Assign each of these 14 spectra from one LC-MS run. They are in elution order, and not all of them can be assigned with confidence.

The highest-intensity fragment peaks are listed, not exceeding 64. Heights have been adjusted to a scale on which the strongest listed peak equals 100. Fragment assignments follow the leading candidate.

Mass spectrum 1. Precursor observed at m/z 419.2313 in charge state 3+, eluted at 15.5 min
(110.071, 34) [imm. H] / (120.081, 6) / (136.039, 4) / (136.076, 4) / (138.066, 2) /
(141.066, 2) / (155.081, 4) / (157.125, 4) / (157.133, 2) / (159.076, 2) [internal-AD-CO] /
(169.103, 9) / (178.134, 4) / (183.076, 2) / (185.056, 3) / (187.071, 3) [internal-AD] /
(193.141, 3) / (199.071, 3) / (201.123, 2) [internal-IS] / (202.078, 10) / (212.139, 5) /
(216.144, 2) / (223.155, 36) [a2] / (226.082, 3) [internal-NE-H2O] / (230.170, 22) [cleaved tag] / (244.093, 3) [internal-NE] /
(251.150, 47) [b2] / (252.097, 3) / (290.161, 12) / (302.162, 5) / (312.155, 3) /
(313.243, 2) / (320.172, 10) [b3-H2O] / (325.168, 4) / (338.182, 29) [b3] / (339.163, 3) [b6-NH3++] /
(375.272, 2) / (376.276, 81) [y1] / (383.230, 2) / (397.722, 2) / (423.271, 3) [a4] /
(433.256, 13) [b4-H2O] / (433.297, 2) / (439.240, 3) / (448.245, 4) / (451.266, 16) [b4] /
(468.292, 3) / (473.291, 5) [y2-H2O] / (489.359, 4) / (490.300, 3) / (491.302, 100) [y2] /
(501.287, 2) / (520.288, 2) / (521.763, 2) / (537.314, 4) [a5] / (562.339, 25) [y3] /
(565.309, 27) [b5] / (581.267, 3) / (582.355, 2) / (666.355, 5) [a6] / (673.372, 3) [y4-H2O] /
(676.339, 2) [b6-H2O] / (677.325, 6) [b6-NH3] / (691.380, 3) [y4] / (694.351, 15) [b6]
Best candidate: HISLNEADK(tmt) [0.99]
Mods: a TMT 6/10/11-plex tag on K9
Error: -4.0 ppm

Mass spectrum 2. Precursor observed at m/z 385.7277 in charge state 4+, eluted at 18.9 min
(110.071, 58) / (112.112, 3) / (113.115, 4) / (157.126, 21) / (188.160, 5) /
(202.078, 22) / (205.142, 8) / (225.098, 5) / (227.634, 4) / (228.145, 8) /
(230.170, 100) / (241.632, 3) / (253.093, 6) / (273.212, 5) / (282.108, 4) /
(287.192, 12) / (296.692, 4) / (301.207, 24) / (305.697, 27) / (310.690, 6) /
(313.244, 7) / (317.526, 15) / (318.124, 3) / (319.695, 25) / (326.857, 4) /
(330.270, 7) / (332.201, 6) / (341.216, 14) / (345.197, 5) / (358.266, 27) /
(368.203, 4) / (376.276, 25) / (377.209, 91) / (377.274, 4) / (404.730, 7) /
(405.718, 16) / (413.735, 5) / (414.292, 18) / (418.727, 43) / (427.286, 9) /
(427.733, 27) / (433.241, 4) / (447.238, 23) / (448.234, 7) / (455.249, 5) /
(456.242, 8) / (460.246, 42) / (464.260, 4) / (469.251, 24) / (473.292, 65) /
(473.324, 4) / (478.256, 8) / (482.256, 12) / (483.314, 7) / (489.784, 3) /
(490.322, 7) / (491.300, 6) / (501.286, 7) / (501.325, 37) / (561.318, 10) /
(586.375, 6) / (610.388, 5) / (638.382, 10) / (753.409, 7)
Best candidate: no peptide assigned

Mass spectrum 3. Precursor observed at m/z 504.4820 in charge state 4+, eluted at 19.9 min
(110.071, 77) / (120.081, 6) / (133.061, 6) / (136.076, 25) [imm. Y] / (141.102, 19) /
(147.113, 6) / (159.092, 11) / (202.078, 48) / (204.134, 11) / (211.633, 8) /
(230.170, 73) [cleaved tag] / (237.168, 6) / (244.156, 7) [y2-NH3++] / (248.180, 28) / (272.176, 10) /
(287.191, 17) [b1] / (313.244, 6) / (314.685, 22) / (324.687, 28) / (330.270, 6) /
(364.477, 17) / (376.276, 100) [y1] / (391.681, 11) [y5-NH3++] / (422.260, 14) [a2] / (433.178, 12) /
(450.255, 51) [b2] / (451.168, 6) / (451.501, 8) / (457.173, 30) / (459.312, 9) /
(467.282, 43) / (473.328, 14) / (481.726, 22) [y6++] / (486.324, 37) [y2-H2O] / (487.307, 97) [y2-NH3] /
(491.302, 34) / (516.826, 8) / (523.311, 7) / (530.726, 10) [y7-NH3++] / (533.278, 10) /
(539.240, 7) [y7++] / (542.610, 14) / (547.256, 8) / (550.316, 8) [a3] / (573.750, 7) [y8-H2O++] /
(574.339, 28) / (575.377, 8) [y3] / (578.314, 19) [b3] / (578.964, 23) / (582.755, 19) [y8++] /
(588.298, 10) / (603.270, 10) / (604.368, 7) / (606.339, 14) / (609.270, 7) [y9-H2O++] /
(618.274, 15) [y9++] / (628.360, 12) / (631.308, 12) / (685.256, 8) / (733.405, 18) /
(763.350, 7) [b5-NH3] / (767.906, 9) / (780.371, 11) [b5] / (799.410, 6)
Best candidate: (tmt)-GYQSDASDYDAAQK(tmt) with a calcium ion in place of two protons (+37.947 Da); the site is not settled [0.90]

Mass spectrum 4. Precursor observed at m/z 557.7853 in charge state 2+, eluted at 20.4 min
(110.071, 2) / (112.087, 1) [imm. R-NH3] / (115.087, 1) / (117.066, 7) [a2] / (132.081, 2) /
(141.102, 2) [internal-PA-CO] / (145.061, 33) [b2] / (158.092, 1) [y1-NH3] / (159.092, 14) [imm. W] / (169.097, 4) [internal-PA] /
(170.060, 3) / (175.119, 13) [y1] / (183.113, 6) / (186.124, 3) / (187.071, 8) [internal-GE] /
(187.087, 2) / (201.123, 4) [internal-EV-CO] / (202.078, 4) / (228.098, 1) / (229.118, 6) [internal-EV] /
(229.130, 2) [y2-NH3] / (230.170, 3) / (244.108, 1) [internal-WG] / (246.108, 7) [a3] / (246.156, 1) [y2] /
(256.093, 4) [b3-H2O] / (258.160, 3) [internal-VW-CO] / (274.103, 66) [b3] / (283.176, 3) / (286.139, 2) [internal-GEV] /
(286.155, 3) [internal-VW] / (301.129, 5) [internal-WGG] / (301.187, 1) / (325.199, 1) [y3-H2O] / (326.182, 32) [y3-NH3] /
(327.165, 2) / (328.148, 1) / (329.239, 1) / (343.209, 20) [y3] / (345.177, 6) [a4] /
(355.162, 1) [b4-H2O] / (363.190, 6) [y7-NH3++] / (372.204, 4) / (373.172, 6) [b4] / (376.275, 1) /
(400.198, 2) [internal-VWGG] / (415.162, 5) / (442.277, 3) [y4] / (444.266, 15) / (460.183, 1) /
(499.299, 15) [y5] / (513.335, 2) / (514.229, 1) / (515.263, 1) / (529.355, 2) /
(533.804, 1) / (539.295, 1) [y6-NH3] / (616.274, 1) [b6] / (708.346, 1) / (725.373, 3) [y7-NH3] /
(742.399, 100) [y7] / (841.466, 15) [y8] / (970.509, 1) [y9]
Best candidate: SGEVWGGVPAR [0.99]
Mods: none
Error: -0.6 ppm

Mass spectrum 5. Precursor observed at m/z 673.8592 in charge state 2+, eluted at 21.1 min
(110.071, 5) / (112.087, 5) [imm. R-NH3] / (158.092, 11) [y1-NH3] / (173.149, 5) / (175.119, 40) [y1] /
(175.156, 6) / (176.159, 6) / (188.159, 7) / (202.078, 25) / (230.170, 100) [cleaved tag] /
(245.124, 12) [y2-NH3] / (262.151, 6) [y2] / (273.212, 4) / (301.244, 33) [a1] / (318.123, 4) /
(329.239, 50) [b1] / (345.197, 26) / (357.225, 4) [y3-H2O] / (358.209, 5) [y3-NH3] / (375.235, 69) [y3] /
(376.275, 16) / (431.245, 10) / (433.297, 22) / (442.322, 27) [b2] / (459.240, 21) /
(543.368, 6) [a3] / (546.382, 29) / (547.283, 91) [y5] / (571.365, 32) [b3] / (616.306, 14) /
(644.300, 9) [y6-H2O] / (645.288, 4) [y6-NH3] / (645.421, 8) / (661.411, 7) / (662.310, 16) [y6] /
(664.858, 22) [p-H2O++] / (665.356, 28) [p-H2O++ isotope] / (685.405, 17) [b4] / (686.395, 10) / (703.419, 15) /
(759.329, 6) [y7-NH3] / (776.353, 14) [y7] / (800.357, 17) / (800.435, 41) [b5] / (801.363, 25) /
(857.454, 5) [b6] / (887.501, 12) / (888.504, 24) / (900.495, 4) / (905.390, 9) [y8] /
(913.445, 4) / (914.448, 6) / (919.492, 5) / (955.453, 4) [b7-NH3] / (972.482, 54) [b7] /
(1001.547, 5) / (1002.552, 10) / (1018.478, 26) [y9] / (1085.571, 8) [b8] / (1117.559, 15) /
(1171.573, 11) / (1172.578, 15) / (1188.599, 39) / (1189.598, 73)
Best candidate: (tmt)-VLENN(deam)GDLSR [0.99]
Mods: a TMT 6/10/11-plex tag on the N-terminus and deamidation on N5
Error: -0.1 ppm
Protein: Deoxyuridine 5'-triphosphate nucleotidohydrolase (EU348_01890, A0A411DHZ6)

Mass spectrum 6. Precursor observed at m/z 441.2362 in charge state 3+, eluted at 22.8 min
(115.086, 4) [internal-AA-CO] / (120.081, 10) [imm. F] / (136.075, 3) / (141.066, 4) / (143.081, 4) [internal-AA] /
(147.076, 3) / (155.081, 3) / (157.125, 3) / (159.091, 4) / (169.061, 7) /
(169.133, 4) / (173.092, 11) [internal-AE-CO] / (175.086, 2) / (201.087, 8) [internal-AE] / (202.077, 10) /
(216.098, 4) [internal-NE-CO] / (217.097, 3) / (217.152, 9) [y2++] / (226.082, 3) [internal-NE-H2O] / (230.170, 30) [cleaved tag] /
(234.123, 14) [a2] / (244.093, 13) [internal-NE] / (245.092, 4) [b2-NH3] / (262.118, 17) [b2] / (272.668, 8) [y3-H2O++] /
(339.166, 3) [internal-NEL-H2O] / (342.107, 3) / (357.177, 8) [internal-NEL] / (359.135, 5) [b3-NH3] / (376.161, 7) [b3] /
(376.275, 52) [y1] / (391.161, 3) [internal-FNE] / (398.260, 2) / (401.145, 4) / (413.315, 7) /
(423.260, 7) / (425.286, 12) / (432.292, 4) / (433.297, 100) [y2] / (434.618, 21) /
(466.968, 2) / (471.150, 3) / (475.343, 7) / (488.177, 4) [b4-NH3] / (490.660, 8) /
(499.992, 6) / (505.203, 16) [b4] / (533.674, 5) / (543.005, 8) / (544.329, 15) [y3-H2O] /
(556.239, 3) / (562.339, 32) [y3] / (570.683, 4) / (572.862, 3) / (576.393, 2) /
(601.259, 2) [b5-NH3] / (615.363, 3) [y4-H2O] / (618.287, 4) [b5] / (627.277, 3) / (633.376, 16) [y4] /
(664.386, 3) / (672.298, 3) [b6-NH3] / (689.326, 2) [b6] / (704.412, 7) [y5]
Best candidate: NFNELAAEGK(tmt) [0.99]
Mods: a TMT 6/10/11-plex tag on K10
Error: -0.7 ppm

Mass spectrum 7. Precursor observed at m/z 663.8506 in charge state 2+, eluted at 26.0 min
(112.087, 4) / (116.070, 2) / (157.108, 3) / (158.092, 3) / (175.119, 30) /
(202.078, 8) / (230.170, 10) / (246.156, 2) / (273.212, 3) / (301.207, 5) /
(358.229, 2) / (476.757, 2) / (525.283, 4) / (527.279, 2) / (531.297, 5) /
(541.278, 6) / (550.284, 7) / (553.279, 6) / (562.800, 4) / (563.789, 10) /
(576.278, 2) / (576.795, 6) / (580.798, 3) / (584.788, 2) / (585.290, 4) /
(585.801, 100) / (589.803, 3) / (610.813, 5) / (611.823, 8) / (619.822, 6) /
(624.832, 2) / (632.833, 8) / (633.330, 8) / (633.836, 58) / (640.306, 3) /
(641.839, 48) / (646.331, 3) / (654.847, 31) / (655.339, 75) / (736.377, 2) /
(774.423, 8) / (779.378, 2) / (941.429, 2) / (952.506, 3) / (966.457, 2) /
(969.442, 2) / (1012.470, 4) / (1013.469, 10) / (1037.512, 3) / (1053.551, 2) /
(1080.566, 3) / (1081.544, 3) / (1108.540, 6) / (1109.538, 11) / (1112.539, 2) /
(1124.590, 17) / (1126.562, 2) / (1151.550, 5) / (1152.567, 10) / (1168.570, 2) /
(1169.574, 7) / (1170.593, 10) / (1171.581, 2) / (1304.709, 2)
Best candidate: no confident match

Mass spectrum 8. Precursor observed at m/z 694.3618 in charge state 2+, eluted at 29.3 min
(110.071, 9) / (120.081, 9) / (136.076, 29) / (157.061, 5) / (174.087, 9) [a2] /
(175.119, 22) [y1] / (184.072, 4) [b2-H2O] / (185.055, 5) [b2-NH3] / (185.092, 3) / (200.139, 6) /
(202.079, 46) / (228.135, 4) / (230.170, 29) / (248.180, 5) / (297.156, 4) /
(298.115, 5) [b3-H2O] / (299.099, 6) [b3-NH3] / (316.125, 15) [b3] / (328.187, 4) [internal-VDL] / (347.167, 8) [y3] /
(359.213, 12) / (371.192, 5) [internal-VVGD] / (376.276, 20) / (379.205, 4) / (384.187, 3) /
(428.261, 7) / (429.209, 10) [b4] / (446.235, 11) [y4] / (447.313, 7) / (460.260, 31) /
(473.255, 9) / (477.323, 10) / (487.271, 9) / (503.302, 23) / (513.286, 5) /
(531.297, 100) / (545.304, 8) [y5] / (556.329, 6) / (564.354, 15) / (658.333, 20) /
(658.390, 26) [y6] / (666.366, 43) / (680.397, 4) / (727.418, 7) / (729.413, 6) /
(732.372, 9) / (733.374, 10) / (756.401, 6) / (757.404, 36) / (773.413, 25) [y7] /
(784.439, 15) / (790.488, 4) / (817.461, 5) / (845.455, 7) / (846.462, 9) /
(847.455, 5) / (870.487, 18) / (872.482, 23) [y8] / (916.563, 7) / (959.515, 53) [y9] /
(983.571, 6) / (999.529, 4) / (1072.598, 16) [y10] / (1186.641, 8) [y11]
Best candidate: NSNLSVDLVVGDR [0.99]
Mods: none
Error: -0.9 ppm
Protein: Patatin (EU348_19140, A0A411DS57)

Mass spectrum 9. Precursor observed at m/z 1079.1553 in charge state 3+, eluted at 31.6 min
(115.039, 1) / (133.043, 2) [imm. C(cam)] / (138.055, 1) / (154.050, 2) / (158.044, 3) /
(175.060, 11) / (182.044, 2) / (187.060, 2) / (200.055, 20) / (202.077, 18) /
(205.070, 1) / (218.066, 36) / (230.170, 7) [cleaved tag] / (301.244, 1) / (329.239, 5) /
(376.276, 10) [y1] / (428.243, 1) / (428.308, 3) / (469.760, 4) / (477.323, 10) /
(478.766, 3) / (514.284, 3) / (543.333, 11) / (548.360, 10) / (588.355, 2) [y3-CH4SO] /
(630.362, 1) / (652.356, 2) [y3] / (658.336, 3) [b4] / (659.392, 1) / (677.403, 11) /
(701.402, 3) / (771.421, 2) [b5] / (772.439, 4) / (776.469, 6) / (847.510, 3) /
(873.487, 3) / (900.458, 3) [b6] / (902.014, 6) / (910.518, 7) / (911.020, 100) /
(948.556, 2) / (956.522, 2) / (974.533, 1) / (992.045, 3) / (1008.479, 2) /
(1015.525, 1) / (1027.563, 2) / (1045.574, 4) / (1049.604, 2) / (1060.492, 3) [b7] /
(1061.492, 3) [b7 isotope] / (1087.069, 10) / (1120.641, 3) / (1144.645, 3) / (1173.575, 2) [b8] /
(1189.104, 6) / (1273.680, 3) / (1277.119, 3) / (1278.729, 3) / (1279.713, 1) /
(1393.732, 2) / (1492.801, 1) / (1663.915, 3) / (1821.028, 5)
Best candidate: (tmt)-DGQQLEC(cam)INC(cam)TAC(cam)IDAC(cam)DEVM(ox)EK(tmt) via the M+2 peak [0.65]

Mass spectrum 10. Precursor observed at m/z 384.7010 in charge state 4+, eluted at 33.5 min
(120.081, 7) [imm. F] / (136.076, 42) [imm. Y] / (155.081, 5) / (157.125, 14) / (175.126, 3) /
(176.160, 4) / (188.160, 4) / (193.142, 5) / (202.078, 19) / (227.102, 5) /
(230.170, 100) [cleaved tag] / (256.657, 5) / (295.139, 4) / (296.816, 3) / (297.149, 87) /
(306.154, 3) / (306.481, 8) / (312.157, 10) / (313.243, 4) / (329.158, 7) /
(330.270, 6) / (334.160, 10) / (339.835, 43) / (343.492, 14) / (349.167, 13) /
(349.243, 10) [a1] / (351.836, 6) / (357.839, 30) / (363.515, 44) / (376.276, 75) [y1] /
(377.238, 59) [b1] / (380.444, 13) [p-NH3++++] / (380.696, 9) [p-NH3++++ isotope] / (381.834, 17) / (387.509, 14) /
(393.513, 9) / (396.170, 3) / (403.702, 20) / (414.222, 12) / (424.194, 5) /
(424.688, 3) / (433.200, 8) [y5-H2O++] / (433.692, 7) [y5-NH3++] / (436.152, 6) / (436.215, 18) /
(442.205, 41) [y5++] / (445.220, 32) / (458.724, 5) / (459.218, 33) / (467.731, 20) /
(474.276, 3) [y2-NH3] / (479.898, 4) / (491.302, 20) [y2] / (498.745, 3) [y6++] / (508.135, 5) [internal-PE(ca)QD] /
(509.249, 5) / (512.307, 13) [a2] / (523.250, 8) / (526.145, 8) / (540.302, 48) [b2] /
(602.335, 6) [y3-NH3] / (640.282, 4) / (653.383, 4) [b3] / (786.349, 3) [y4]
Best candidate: (tmt)-FYLPEQDK(tmt) with a calcium ion in place of two protons (+37.947 Da) (unlocalised) [0.90]
Protein: Large ribosomal subunit protein bL28 (rpmB, A0A1Z3W4J5)

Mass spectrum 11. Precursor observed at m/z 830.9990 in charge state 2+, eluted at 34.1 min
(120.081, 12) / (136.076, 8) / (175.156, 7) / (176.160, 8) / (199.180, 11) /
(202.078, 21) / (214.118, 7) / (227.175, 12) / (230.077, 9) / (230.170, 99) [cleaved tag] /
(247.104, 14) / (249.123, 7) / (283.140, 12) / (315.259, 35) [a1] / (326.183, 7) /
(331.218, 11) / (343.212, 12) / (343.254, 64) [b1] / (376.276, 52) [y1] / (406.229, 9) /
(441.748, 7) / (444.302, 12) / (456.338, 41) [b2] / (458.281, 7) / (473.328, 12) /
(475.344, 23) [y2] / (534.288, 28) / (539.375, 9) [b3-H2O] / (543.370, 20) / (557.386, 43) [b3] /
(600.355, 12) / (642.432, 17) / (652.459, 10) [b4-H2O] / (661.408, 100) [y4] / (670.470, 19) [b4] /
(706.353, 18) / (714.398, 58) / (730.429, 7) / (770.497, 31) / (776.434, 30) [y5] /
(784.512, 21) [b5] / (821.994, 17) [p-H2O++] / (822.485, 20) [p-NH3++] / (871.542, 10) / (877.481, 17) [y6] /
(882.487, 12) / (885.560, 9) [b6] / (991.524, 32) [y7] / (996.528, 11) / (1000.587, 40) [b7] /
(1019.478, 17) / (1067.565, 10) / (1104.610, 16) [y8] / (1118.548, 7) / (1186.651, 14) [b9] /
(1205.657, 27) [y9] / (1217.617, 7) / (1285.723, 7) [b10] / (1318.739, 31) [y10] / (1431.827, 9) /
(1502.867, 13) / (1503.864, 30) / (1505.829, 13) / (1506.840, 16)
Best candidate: (tmt)-ILTINTN(deam)GEVK(tmt) [0.99]
Mods: a TMT 6/10/11-plex tag on the N-terminus, deamidation on N7 and a TMT 6/10/11-plex tag on K11
Error: +1.3 ppm

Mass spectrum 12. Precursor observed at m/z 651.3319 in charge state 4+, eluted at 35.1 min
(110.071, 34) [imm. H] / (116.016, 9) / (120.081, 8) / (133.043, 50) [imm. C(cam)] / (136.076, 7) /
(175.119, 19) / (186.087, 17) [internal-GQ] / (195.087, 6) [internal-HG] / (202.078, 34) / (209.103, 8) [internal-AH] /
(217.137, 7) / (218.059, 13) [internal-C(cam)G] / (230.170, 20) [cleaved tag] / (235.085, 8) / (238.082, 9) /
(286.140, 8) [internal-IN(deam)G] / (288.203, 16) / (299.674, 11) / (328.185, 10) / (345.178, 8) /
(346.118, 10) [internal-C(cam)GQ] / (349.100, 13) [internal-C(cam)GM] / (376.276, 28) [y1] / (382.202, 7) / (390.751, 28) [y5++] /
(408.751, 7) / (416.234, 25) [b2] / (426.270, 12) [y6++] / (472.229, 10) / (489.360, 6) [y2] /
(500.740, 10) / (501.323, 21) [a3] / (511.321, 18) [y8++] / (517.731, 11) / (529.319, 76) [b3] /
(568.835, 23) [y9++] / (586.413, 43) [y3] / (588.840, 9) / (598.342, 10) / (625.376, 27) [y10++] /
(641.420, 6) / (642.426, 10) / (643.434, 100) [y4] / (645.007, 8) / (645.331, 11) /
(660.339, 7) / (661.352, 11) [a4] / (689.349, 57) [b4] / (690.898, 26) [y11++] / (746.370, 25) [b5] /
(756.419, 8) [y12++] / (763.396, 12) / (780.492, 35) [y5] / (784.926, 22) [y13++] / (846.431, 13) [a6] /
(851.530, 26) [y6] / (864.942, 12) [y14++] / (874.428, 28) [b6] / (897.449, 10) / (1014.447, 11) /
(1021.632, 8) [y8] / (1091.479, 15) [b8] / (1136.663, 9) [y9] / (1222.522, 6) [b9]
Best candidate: (tmt)-EGIC(cam)GQC(cam)GMMIN(deam)GIAHGPLK(tmt) [0.99]
Mods: a TMT 6/10/11-plex tag on the N-terminus, carbamidomethylation on C4, carbamidomethylation on C7, deamidation on N12 and a TMT 6/10/11-plex tag on K20
Error: +1.7 ppm

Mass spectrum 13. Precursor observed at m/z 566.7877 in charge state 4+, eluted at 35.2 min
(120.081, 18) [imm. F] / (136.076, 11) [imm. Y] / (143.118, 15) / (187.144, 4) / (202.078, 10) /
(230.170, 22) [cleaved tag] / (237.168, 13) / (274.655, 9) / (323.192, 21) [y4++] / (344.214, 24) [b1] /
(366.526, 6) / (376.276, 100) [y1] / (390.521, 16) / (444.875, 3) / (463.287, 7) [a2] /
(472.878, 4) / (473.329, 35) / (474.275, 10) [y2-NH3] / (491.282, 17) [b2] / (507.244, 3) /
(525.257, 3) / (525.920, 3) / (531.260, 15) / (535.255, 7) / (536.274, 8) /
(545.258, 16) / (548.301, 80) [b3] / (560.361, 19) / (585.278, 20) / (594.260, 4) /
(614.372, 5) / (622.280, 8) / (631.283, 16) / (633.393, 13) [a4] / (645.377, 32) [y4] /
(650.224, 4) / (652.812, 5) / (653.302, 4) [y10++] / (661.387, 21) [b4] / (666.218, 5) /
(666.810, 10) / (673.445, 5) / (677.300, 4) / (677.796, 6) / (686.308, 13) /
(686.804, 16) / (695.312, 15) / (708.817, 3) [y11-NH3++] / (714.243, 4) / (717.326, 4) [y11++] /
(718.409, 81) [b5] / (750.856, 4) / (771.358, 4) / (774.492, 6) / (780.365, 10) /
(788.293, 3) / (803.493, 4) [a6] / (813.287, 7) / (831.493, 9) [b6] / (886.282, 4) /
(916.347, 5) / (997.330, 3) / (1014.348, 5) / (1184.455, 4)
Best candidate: (tmt)-NFGLGIQGDYVSTPGDK(tmt) and a calcium ion in place of two protons (+37.947 Da), position not fixed by the fragments [0.90]

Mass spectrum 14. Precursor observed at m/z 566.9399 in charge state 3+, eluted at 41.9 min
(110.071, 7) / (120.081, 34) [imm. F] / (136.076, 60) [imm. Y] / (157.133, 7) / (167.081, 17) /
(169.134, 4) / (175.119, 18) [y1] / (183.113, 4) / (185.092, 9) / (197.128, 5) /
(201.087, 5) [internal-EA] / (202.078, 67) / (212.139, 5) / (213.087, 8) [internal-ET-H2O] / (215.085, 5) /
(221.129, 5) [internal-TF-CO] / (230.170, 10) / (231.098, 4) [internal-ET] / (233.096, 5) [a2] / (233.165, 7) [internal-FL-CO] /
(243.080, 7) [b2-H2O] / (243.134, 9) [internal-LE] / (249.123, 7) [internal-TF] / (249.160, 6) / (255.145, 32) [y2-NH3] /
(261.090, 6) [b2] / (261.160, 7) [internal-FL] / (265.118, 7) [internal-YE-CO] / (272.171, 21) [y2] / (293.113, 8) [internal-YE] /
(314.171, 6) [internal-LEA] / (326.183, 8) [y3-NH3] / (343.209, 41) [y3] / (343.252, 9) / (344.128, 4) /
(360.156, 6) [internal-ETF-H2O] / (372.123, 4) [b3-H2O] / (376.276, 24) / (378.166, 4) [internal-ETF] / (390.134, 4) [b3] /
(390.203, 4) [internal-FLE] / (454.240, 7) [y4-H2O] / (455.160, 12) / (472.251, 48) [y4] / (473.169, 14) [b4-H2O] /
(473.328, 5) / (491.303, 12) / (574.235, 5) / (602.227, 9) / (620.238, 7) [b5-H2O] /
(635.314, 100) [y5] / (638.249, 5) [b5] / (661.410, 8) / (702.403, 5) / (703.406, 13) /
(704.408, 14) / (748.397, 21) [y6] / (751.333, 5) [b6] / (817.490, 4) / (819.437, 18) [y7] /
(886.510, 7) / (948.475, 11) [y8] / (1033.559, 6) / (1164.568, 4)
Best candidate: EMETFLEAIYEAPR [0.99]
Mods: none
Error: +0.5 ppm

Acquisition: The sample comes from Chryseobacterium sp. P567. Sample conditions: strain: WX1; material: cells; time: 24 h; medium: doxycycline degradation medium. Digest: trypsin. MS2 spectra: HCD, acquired on Orbitrap Exploris 480.